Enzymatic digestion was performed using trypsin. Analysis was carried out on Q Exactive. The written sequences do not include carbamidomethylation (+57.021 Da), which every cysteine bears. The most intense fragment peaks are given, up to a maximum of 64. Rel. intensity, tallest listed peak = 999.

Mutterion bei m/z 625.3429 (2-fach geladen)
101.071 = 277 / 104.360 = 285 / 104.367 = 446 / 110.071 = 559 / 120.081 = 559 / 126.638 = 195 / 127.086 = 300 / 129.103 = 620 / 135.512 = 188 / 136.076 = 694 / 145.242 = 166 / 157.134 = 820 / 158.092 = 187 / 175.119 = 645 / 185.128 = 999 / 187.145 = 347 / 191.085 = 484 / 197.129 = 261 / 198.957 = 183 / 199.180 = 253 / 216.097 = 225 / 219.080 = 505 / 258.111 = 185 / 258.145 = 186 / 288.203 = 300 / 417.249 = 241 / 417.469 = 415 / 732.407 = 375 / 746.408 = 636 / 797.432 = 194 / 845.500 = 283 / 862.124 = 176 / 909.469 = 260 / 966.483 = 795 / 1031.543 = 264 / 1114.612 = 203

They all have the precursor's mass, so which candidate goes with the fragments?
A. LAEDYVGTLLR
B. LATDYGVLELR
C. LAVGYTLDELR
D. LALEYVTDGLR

C
A count of matched b and y ions gives 3 for A, 4 for B, 7 for C and 3 for D.

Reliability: firm, 99%
Matched peaks: [(175.119, "y1"), (288.203, "y2"), (417.249, "y3"), (746.408, "y6"), (909.469, "y7"), (966.483, "y8"), (185.128, "b2"), (158.092, "y1-NH3"), (157.134, "a2"), (136.076, "imm. Y")]